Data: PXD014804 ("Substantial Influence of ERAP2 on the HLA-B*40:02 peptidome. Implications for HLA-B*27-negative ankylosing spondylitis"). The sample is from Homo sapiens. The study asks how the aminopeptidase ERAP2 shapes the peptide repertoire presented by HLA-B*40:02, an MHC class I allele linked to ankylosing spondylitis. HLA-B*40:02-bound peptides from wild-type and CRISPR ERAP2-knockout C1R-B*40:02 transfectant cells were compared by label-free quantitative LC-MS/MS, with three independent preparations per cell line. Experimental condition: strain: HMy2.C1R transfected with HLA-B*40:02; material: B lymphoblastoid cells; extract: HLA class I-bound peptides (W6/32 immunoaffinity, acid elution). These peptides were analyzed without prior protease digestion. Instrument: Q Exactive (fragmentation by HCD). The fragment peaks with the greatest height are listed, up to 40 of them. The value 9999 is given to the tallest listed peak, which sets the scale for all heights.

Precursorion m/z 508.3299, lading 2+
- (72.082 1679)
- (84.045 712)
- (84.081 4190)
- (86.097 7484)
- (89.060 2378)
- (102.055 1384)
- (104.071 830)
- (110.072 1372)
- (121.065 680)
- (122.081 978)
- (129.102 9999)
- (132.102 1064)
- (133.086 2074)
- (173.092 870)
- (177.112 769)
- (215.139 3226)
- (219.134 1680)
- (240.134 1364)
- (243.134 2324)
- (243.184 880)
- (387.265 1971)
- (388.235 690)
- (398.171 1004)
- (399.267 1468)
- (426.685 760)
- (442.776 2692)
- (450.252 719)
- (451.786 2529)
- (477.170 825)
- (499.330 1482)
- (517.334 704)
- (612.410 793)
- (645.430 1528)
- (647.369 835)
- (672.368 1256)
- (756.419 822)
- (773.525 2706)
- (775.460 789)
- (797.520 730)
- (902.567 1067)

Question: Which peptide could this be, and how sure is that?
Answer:
1) LEKKIGKSI | 99%

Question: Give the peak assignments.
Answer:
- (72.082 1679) n/a
- (84.045 712) imm(E-H2O)
- (84.081 4190) imm(K-NH3)
- (86.097 7484) imm(L/I)
- (89.060 2378) n/a
- (102.055 1384) imm(E)
- (104.071 830) n/a
- (110.072 1372) n/a
- (121.065 680) n/a
- (122.081 978) n/a
- (129.102 9999) n/a
- (132.102 1064) y1
- (133.086 2074) n/a
- (173.092 870) n/a
- (177.112 769) n/a
- (215.139 3226) a2
- (219.134 1680) y2
- (240.134 1364) n/a
- (243.134 2324) b2
- (243.184 880) n/a
- (387.265 1971) y7^2
- (388.235 690) n/a
- (398.171 1004) n/a
- (399.267 1468) b7^2
- (426.685 760) n/a
- (442.776 2692) b8^2
- (450.252 719) n/a
- (451.786 2529) y8^2
- (477.170 825) n/a
- (499.330 1482) b4
- (517.334 704) y5
- (612.410 793) b5
- (645.430 1528) y6
- (647.369 835) n/a
- (672.368 1256) n/a
- (756.419 822) n/a
- (773.525 2706) y7
- (775.460 789) n/a
- (797.520 730) b7
- (902.567 1067) y8